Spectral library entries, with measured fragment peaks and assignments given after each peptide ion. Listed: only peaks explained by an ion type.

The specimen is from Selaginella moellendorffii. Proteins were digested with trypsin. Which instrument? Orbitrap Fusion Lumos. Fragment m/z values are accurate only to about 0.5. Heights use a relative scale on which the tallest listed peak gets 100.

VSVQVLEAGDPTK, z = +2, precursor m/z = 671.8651
(345.25,14)[y3]  (460.34,12)[y4]
(517.44,16)[y5]  (588.41,20)[y6]
(626.47,22)[b6]  (662.75,67)[parent-H2O(2+)]
(663.67,100)[parent-NH3(2+)]  (755.43,11)[b7]
(826.45,78)[b8]  (830.62,34)[y8]
Confidence: 0.99